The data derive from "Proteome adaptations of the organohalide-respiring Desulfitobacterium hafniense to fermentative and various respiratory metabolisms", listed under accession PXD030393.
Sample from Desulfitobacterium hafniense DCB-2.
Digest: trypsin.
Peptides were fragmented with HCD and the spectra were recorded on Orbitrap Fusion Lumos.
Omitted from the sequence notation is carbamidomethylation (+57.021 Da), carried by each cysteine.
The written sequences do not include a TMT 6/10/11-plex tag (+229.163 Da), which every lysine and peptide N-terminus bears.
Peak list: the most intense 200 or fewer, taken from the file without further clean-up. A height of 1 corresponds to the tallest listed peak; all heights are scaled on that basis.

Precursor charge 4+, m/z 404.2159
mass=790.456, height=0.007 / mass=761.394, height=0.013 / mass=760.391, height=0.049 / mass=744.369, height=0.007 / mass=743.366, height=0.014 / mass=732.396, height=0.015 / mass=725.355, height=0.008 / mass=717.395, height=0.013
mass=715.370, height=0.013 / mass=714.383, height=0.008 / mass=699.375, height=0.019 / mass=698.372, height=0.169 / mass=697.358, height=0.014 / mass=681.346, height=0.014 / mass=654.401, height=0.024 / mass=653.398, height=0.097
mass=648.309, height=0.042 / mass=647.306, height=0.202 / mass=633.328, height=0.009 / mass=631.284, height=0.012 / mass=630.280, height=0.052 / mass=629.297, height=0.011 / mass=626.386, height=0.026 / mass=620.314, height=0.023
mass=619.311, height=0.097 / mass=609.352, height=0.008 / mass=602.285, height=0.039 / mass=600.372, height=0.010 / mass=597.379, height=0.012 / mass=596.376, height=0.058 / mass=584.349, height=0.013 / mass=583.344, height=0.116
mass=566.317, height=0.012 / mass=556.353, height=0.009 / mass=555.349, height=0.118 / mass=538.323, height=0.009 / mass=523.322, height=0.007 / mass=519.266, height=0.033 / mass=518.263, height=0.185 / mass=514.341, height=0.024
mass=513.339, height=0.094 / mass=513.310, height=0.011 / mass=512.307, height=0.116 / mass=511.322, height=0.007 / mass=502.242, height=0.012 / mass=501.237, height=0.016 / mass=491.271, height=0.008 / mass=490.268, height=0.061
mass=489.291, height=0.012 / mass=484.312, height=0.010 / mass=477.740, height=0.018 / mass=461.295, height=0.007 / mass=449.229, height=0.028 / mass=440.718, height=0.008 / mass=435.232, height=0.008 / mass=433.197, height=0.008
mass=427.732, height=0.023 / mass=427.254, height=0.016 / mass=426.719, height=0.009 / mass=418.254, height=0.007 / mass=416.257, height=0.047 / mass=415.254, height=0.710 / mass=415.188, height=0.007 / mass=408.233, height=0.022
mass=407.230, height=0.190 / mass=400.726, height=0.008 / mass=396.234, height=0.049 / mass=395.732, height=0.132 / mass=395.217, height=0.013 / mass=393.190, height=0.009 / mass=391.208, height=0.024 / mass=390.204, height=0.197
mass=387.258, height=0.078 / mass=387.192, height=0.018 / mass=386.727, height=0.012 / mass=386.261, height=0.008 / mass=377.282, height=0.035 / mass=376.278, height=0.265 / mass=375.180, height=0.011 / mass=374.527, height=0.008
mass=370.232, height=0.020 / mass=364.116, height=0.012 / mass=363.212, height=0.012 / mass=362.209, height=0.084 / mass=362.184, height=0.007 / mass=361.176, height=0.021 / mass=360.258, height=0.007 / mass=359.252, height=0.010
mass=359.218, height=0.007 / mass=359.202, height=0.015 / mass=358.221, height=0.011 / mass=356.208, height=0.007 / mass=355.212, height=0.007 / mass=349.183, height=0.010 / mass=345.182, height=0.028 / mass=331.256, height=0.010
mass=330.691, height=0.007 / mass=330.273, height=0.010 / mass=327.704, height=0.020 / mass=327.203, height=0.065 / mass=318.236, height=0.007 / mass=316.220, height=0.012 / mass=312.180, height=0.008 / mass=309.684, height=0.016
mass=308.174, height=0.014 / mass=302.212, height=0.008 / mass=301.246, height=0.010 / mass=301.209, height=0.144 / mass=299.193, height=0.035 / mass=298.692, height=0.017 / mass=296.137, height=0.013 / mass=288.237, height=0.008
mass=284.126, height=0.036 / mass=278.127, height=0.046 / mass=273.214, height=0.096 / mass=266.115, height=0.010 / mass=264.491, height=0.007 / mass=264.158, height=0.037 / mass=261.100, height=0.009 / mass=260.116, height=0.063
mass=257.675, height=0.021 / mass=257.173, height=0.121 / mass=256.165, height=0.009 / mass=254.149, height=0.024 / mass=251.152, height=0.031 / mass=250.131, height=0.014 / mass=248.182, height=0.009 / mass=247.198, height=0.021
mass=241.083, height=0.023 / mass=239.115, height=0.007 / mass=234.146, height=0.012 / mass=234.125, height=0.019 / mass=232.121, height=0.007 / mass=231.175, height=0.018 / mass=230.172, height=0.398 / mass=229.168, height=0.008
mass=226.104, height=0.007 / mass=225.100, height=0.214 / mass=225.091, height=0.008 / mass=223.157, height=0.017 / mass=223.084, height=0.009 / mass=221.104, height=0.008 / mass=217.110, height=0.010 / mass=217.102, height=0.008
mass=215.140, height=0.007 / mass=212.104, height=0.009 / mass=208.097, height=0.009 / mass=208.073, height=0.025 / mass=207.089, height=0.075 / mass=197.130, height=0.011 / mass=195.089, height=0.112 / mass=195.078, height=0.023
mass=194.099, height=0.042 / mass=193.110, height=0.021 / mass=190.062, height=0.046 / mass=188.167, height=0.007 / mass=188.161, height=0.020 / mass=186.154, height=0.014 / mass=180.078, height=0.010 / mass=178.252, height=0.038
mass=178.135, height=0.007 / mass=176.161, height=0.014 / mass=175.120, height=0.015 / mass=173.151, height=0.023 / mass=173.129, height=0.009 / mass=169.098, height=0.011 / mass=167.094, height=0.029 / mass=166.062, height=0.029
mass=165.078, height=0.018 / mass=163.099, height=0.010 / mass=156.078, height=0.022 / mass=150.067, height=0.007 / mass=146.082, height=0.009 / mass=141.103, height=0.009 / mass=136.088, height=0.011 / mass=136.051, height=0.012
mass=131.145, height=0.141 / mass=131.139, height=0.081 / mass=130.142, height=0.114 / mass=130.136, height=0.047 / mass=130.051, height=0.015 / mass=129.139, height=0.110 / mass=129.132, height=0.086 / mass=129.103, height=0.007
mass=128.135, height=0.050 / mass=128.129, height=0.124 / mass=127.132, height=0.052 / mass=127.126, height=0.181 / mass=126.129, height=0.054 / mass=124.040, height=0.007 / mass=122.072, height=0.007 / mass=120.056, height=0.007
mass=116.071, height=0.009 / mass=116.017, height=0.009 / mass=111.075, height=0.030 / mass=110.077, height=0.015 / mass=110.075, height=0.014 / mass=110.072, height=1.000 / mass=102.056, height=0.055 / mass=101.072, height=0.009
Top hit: CQEIHGM(ox)HK
Probability correct: 0.99
Theoretical neutral mass: 1612.8220 Da
Error: +7.8 ppm
Explained intensity: 55%
Cleavages seen: 8 of 8
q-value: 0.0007
Protein's organism: Desulfitobacterium hafniense
Peak labels:
101.072  Q immonium
102.056  E immonium
110.072  H immonium
111.075  H immonium M+1
126.129  reporter ion
127.126  reporter ion
127.132  reporter ion
128.129  reporter ion
128.135  reporter ion
129.132  reporter ion
129.139  reporter ion
130.136  reporter ion
130.142  reporter ion
131.139  reporter ion
131.145  reporter ion
230.172  whole tag
231.175  whole tag M+1
257.173  y2++
257.675  y2++ M+1
298.692  y3-CH4SO++
308.174  int(IHG)
327.203  y4-CH4SO++
327.704  y4-CH4SO++ M+1
330.691  y3++
359.202  y4++
359.252  y1-NH3
362.209  a1
363.212  a1 M+1
376.278  y1
377.282  y1 M+1
390.204  b1
391.208  b1 M+1
395.732  y5-CH4SO++
396.234  y5-CH4SO++ M+1
427.732  y5++
440.718  b5-NH3++
449.229  b5++
477.740  b6++
490.268  a2
491.271  a2 M+1
501.237  b2-NH3
513.339  y2
514.341  y2 M+1
518.263  b2
519.266  b2 M+1
596.376  y3-CH4SO
597.379  y3-CH4SO M+1
619.311  a3
620.314  a3 M+1
629.297  b3-H2O
630.280  b3-NH3
631.284  b3-NH3 M+1
647.306  b3
648.309  b3 M+1
653.398  y4-CH4SO
654.401  y4-CH4SO M+1
717.395  y4
732.396  a4
743.366  b4-NH3
744.369  b4-NH3 M+1
760.391  b4
761.394  b4 M+1
790.456  y5-CH4SO